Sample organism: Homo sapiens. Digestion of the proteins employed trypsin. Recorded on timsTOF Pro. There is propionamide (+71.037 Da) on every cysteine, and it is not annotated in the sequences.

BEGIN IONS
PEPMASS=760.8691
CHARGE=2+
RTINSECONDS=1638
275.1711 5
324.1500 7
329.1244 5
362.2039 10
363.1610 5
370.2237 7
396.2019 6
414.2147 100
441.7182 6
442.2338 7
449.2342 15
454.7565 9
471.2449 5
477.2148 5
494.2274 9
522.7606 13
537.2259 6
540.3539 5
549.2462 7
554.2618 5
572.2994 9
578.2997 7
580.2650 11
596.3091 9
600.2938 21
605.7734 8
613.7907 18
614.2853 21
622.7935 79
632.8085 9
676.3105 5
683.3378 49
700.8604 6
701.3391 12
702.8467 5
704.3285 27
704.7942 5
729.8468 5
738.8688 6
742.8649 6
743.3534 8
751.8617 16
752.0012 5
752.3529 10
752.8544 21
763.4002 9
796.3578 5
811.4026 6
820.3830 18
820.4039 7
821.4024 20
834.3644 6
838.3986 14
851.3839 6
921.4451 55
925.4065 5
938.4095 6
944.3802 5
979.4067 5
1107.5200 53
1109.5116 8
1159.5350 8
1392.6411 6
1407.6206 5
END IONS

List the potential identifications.
LYHWTHSFSSQK
P(correct): 0.99
Also possible: none

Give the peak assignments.
y2	275.17
y3	362.20
b3-18	396.20
b3	414.21
y4	449.23
y9^2	554.26
a4	572.30
y5-18	578.30
b9^2	580.27
y5	596.31
b4	600.29
y10-18^2	613.79
y10-17^2	614.29
y10^2	622.79
y6	683.34
b5	701.34
y11^2	704.33
prec-18^2	751.86
prec-17^2	752.35
b6-18	820.38
y7	820.40
b6	838.40
y8	921.45
y9	1107.52
b9	1159.54

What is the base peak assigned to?
The peak at m/z 414.2147 is the ion b3, which here means the first 3 residues (LYH), charge 1+.

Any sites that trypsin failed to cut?
No missed cleavages.

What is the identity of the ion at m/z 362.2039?
The ion at m/z 362.2039 is y3, corresponding to the last 3 residues (SQK), charge 1+.